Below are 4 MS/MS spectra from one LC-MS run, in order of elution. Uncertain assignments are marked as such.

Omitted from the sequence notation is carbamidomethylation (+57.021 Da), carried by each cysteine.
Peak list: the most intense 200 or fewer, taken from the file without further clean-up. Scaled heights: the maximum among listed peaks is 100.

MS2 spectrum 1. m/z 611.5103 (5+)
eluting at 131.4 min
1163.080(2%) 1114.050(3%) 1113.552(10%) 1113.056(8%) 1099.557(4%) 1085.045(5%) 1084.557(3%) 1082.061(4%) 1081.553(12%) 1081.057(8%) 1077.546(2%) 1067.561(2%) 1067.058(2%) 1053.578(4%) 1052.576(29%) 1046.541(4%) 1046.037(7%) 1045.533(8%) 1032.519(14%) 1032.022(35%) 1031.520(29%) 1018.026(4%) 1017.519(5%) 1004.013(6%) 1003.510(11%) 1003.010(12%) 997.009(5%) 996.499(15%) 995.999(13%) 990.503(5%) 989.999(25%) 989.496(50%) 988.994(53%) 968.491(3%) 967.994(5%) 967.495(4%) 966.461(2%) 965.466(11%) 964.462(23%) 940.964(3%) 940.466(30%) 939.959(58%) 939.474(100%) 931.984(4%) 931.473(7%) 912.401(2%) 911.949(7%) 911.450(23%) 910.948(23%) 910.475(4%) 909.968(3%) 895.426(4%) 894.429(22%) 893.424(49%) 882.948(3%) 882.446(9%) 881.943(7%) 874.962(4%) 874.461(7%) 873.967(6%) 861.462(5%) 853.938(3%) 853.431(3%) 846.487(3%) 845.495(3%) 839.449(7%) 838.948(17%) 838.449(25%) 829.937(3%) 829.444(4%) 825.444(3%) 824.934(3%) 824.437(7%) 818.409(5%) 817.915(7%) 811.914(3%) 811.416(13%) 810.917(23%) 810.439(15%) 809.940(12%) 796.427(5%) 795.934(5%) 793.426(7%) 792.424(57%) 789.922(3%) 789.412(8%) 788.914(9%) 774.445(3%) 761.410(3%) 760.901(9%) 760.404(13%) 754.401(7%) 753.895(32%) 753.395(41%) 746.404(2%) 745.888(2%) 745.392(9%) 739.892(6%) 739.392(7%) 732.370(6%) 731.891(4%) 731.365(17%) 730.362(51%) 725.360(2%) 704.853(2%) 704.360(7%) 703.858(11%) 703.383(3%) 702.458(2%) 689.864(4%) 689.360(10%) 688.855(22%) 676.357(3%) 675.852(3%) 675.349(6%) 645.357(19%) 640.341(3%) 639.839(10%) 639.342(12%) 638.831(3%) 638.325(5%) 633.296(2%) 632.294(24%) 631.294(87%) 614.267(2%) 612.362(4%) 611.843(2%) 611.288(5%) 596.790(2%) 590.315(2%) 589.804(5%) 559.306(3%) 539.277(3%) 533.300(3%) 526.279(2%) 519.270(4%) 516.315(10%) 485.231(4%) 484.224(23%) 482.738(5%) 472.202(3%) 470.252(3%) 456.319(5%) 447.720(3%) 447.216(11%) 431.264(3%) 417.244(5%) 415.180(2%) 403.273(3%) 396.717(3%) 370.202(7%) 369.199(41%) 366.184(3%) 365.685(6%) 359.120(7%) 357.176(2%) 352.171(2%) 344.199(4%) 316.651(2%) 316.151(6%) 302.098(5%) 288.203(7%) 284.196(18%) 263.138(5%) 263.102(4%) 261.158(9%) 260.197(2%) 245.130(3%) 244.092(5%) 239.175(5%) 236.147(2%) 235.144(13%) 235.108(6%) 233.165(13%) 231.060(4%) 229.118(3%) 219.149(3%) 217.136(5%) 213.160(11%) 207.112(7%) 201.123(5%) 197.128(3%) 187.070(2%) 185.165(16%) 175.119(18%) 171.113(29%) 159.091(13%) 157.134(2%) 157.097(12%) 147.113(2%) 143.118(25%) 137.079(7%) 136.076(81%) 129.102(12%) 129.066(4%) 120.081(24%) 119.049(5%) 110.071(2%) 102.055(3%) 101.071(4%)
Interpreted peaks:
631.294  y5
136.076  immonium Y
988.994  b18^2+
730.362  y6
989.496  b18^2+ 13C
893.424  y7
369.199  y3
753.395  b13^2+
753.895  b13^2+ 13C
171.113  int. LG
838.449  b15^2+
989.999  b18^2+ 13C2
143.118  int. LG-CO
120.081  immonium F
632.294  y5 13C
484.224  y4
964.462  y8
894.429  y7 13C
175.119  y1
731.365  y6 13C
838.948  b15^2+ 13C
810.439  b14^2+ 13C
235.144  int. YV-CO
159.091  immonium W
157.097  b2
639.342  b11^2+
809.940  b14^2+
1081.553  b20^2+ 13C
129.102  a2
447.216  y7^2+
965.466  y8 13C
639.839  b11^2+ 13C
1045.533  b19^2+
1081.057  b20^2+
754.401  b13^2+ 13C2
207.112  int. AY-CO
1046.037  b19^2+ 13C
839.449  b15^2+ 13C2
874.461  b16^2+ 13C
137.079  immonium Y 13C
370.202  y3 13C
931.473  b17^2+
359.120  int. GADD
235.108  int. AY
365.685  y6^2+
316.151  y5^2+
873.967  b16^2+
732.370  y6 13C2
482.738  y8^2+
263.138  int. YV
302.098  int. ADD
990.503  b18^2+ 13C3
244.092  int. GAD
201.123  int. VE-CO
874.962  b16^2+ 13C2
101.071  int. GA-CO
129.066  int. GA
231.060  int. DD
1046.541  b19^2+ 13C2
485.231  y4 13C
829.444  b15-H2O^2+
1082.061  b20^2+ 13C2
263.102  int. FN[Deamidated]
895.426  y7 13C2
559.306  b15^3+
640.341  b11^2+ 13C2
539.277  y9^2+
229.118  int. VE
447.720  y7^2+ 13C
366.184  y6^2+ 13C
533.300  b9^2+
102.055  immonium E
352.171  y3-NH3
316.651  y5^2+ 13C
357.176  y6-NH3^2+
1077.546  y9
415.180  int. ADDL
596.790  y10^2+
110.071  immonium H
614.267  y5-NH3
633.296  y5 13C2
187.070  int. AD
236.147  int. YV-CO 13C
First choice: VGWARPELRPDVELGADDLAYVFN[Deamidated]GHR
P(correct): 99%
Matched intensity: 52%

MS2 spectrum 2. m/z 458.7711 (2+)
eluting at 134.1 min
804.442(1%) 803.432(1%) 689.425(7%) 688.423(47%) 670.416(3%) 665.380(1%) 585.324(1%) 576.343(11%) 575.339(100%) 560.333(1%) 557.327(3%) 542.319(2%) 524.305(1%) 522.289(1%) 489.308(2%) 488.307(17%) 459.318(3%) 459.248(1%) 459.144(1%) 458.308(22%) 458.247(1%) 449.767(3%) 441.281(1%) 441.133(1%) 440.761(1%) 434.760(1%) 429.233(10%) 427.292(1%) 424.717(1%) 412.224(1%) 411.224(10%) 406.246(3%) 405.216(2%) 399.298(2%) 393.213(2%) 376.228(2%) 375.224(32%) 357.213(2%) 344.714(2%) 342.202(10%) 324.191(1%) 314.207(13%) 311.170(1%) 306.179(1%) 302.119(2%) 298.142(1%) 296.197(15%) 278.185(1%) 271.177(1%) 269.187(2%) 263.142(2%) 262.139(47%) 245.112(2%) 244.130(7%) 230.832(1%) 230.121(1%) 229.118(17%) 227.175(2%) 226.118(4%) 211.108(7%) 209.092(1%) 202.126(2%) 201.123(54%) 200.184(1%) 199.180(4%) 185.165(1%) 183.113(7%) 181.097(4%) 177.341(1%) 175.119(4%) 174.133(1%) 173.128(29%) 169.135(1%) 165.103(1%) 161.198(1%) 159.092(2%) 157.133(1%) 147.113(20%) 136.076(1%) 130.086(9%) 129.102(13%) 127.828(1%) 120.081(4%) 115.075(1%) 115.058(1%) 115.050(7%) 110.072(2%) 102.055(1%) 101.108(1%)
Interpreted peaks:
575.339  y5
201.123  a2
262.139  y2
688.423  y6
375.224  y3
147.113  y1
488.307  y4
229.118  b2
314.207  a3
129.102  y1-H2O
576.343  y5 13C
342.202  b3
411.224  b4-H2O
429.233  b4
130.086  y1-NH3
211.108  b2-H2O
244.130  y2-H2O
689.425  y6 13C
199.180  int. II-CO
670.416  y6-H2O
557.327  y5-H2O
449.767  p-H2O^2+
245.112  y2-NH3
227.175  int. II
202.126  a2 13C
376.228  y3 13C
357.213  y3-H2O
542.319  b5
263.142  y2 13C
344.714  y6^2+
489.308  y4 13C
427.292  int. IISL
524.305  b5-H2O
230.121  b2 13C
412.224  b4-H2O 13C
101.108  immonium K
200.184  int. II-CO 13C
324.191  b3-H2O
First choice: [Formyl]-SIISLLDK
P(correct): 90%
Matched intensity: 76%

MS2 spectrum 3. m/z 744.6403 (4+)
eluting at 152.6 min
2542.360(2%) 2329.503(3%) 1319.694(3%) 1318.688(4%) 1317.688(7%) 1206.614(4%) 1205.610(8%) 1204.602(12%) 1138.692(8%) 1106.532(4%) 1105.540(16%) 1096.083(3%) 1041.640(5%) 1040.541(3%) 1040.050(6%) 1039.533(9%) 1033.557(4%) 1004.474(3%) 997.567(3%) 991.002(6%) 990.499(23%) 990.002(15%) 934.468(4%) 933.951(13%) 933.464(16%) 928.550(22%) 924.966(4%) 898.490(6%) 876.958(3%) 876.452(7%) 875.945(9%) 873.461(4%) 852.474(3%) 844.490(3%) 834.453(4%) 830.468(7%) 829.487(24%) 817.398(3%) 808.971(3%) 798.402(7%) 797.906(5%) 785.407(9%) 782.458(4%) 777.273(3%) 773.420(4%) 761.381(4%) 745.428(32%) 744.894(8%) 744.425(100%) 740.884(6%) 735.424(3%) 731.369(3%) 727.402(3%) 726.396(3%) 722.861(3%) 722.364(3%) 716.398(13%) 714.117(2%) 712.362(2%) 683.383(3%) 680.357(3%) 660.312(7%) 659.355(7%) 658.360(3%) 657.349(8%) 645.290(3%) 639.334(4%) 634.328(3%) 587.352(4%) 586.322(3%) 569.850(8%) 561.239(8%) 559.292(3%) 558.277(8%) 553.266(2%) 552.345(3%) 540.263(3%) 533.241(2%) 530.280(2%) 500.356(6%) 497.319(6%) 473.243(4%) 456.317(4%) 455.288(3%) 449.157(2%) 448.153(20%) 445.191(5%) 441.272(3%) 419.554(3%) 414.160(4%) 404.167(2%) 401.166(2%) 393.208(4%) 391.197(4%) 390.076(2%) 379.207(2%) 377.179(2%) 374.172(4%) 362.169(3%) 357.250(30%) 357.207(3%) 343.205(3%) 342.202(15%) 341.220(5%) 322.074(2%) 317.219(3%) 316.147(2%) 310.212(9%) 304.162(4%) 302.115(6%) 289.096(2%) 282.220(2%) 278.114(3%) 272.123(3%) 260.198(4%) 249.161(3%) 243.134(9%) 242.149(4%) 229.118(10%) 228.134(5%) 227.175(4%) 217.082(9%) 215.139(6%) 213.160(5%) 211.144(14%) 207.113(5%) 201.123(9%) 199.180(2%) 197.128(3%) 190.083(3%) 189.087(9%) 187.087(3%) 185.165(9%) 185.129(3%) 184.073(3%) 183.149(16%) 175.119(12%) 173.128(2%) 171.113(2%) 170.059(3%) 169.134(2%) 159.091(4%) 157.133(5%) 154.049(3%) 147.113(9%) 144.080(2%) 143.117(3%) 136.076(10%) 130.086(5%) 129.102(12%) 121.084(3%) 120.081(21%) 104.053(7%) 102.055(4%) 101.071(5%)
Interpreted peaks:
990.499  y7
933.464  y15^2+
1105.540  y8
342.202  int. VEL
990.002  y16^2+
1204.602  y9
175.119  y1
136.076  immonium Y
217.082  b2
189.087  a2
875.945  y14^2+
785.407  b7
1039.533  y17^2+
657.349  b6
558.277  b5
1205.610  y9 13C
876.452  y14^2+ 13C
798.402  y12^2+ 13C
830.468  y6
1317.688  y10
659.355  y10^2+
740.884  y11^2+
898.490  b8
101.071  immonium Q
341.220  int. LVQ
797.906  y12^2+
445.191  b4
1206.614  y9 13C2
1318.688  y10 13C
102.055  immonium E
639.334  b6-H2O
304.162  y2
391.197  int. NYL
1096.083  y18^2+
876.958  y14^2+ 13C2
1319.694  y10 13C2
343.205  int. VEL 13C
997.567  b9
441.272  int. VELV
540.263  b5-H2O
272.123  int. DGV
530.280  a5
553.266  y8^2+
316.147  b3
First choice: SEVELVQIVIDGVNYLVDCEK[Formyl]KLER
P(correct): 45%
Next best: SEVELVQIVIDGVNYLVDCEKK[Formyl]LER (confidence 45%)
The doubt is over which residue is modified.
From protein: Creatine kinase S-type, mitochondrial (Ckmt2, Q6P8J7)
Organism: Mus musculus

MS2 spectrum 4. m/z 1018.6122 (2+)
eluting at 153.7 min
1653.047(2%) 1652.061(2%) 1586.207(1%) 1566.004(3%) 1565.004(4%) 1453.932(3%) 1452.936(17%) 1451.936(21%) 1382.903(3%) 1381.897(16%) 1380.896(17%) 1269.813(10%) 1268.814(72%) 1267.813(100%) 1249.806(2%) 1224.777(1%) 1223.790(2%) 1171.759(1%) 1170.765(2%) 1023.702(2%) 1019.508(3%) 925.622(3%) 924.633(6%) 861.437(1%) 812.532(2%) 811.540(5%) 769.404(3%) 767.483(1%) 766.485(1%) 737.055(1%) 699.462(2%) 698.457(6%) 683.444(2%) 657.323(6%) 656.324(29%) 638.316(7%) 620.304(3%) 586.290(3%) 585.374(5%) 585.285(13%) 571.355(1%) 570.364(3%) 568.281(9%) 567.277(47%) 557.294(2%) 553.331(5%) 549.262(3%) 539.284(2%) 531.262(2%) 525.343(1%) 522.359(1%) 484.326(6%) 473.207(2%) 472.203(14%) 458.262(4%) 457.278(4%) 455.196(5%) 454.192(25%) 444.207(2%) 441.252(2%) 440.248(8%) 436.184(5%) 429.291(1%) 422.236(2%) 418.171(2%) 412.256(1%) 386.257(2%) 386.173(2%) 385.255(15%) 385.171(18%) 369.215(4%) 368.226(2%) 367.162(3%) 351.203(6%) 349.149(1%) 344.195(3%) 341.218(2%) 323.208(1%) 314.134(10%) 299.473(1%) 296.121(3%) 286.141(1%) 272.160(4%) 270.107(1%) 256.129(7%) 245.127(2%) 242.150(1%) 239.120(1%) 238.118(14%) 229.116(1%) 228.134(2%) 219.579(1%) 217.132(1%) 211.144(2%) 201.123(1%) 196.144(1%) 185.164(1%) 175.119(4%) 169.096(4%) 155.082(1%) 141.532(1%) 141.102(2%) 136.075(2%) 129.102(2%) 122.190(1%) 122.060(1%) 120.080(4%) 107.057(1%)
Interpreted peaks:
1267.813  y11
1268.814  y11 13C
567.277  b6-H2O
656.324  b7
454.192  b5-H2O
1451.936  y13
385.171  b4
1380.896  y12
1452.936  y13 13C
1381.897  y12 13C
385.255  y3
472.203  b5
238.118  int. PAS-H2O
585.285  b6
1269.813  y11 13C2
314.134  b3
568.281  b6-H2O 13C
440.248  int. PASLA
638.316  b7-H2O
256.129  int. PAS
657.323  b7 13C
924.633  y8
484.326  y4
698.457  y6
553.331  int. PASLAL
811.540  y7
455.196  b5-H2O 13C
585.374  y5
169.096  int. PA
175.119  y1
1565.004  y14
272.160  int. ASL
457.278  int. LPFV
369.215  int. PASL
120.080  immonium F
344.195  int. PFV
769.404  b8
296.121  b3-H2O
586.290  b6 13C
1382.903  y12 13C2
1453.932  y13 13C2
1566.004  y14 13C
570.364  int. PFVLI
367.162  b4-H2O
1170.765  y10
368.226  y3-NH3
386.257  y3 13C
1023.702  y9
245.127  int. PF
141.102  int. PA-CO
1652.061  y15
386.173  b4 13C
683.444  int. PFVLIL
699.462  y6 13C
441.252  int. PASLA 13C
473.207  b5 13C
211.144  int. LP
557.294  a6
444.207  a5
1249.806  y11-H2O
201.123  int. SL
1171.759  y10 13C
239.120  int. PAS-H2O 13C
286.141  a3
217.132  int. PF-CO
First choice: [Formyl]-STPASLALPFVLILTVPLR
P(correct): 85%
Matched intensity: 88%
From protein: Band 3 anion transport protein (Slc4a1, P04919)
Organism: Mus musculus

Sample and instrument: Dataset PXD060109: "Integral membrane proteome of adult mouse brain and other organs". Taxon: Mus musculus. Sample conditions: genotype: wild type; material: skeletal muscle; extract: integral membrane fraction (carbonate-extracted); time: adult. The proteins had been digested by trypsin.